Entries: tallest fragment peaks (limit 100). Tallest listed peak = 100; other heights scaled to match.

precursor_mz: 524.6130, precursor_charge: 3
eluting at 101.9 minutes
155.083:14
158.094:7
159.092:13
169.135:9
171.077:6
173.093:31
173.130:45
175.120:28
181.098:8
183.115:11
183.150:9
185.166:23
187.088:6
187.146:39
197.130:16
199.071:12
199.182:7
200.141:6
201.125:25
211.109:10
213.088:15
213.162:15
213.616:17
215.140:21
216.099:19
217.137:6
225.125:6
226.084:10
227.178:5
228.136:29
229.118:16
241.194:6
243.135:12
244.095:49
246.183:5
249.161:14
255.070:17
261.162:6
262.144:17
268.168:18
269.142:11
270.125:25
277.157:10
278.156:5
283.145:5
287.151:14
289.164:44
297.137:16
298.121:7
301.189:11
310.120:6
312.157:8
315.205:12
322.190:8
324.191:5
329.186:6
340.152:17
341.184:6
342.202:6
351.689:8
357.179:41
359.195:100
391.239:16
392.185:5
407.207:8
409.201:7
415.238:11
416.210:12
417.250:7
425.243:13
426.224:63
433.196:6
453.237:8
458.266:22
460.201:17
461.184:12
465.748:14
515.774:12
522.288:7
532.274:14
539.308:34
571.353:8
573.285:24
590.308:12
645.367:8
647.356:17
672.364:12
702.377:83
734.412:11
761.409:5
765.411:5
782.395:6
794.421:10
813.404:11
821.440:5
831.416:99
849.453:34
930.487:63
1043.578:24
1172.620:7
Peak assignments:
m/z 175.120: y1 +R
m/z 289.164: y3 +GG
m/z 426.224: y4 +H
m/z 213.616: y4++
m/z 539.308: y5 +I
m/z 702.377: y6 +Y
m/z 351.689: y6++
m/z 831.416: y7 +E
m/z 416.210: y7++
m/z 930.487: y8 +V
m/z 465.748: y8++
m/z 1043.578: y9 +L
m/z 522.288: y9++
m/z 1172.620: y10 +E
m/z 173.093: b2 +AT
m/z 158.094: y1-NH3
m/z 409.201: y4-NH3
m/z 813.404: y7-H2O
m/z 407.207: y7-H2O++
m/z 155.083: b2-H2O
m/z 268.168: b3-H2O
m/z 329.186: int TLN
m/z 342.202: int ELV
m/z 357.179: int LNE
m/z 392.185: int VEY
Best hit: ATLNELVEYIHGGR
Posterior probability: 99%
Chemical formula: C69H110N20O22; Calculated monoisotopic mass: 1570.8104 Da; Cleavages seen: 10 of 13; Protein: Serine/threonine protein phosphatase 2A regulatory subunit (101735318, A0A8R2AG70); Protein positions: 85-98

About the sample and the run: Sampled organism(s): Bombyx mori. Experimental condition: material: whole animal; time: egg, freshly laid (white); stage: egg. The digestion used trypsin. Setup: Orbitrap Exploris 480, HCD.